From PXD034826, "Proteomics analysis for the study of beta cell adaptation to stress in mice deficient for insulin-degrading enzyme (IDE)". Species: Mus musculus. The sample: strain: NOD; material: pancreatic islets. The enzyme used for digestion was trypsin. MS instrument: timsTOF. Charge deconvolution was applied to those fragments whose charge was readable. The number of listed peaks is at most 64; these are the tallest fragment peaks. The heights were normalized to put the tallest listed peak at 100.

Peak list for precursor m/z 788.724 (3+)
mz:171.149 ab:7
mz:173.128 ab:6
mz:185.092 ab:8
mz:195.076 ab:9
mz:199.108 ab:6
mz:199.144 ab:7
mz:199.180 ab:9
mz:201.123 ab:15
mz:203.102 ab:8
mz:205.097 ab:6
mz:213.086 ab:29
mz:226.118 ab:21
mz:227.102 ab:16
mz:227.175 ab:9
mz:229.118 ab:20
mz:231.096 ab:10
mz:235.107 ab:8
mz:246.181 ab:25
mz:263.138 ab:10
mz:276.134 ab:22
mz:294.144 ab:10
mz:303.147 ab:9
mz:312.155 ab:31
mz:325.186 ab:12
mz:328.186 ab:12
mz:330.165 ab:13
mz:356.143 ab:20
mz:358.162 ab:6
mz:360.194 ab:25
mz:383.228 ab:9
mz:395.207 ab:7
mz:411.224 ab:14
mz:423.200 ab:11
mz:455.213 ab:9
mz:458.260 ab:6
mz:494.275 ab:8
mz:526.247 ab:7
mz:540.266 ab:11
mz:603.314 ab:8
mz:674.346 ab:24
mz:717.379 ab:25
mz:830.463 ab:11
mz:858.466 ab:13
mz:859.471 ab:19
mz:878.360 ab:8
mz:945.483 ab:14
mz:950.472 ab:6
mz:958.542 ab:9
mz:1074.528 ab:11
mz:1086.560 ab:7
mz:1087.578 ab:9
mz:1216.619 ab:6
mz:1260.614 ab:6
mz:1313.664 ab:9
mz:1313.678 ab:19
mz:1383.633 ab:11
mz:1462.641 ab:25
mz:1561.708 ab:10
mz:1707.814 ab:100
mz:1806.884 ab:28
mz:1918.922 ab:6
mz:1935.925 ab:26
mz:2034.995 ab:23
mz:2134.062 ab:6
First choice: none found